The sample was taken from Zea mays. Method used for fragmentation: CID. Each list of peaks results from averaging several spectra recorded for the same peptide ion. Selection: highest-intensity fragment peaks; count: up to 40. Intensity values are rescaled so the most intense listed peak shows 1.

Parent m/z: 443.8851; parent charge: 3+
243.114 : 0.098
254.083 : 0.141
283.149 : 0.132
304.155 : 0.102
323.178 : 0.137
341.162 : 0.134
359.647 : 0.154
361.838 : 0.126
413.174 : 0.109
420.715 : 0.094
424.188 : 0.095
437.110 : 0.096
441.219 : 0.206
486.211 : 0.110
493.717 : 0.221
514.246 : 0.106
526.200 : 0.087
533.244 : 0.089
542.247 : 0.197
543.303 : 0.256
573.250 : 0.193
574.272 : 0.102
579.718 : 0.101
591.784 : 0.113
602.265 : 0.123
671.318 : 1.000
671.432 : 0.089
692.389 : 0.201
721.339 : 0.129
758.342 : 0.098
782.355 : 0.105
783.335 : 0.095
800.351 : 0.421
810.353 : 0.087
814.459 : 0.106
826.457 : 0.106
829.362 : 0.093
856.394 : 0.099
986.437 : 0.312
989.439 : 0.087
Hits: {"FVPWEVMHER": 0.99}
Modified residues: none
Molecular formula: C62H88N16O15S
Monoisotopic mass: 1328.6336 Da
Explained intensity: 50%
Bond coverage: 7 of 9
Order not shown by the fragments: V6-M7, E9-R10
Ion assignments: 304.155 [y2]; 361.838 [y8^3]; 413.174 [internal PWE]; 424.188 [y3-17]; 441.219 [y3]; 493.717 [y7^2]; 533.244 [y8-18^2]; 542.247 [y8^2]; 591.784 [y9^2]; 671.318 [y5]; 782.355 [y6-18]; 783.335 [y6-17]; 800.351 [y6]; 986.437 [y7]